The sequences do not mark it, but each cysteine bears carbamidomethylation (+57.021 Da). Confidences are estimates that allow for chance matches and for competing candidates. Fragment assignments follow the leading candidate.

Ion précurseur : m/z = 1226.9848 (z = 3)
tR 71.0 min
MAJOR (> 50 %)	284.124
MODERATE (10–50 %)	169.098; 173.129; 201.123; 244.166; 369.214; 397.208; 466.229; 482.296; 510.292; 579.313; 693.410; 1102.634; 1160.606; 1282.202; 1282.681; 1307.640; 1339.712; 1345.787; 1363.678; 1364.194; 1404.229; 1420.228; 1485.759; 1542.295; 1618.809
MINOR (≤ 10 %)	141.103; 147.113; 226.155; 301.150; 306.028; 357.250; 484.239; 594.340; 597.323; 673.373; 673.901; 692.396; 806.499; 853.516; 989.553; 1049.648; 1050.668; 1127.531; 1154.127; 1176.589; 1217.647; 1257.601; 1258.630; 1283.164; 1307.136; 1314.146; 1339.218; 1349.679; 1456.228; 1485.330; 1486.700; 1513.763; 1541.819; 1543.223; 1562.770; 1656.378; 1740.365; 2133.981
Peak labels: 147.113 y1 +K, 244.166 y2 +P, 357.250 y3 +I, 1049.648 y9, 1345.787 y12 +PQA, 1339.218 y23++, 1541.819 y26++ +LYE, 201.123 b2 +SL, 369.214 b4 +PA, 484.239 b5 +D, 597.323 b6 +I, 226.155 y2-H2O, 466.229 b5-H2O, 579.313 b6-H2O, 692.396 b7-H2O, 1307.136 b23-NH3++, 173.129 a2, 284.124 PAD internal, 397.208 LPAD internal, 510.292 PADIL internal, 594.340 PVHFL internal, 693.410 PVHFLV internal, 1307.640 b23-NH3++ isotope, 1339.712 y23++ isotope
Likeliest peptide: SLPADILYEDQQCLVFRDVAPQAPVHFLVIPK
Reliability: 0.90
Lower-ranked matches: none close
Elemental formula: C170H264N42O47S; Calculated monoisotopic mass: 3677.9280 Da; Error: +1.2 ppm; Bond coverage: 10 of 31; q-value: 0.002; Neutral mass: 3677.933 Da; Residues the ladder does not order: S1-L2, P3-A4, L7-E9, D10-A20, P21-A23, P24-V29

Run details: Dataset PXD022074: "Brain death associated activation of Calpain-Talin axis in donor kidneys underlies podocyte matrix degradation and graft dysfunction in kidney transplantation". Biological source: Homo sapiens. The sample: run type: fraction series; material: kidney cortex biopsy, pooled; fraction: gel slice 22. Cleaved with trypsin. MS used: Q Exactive HF.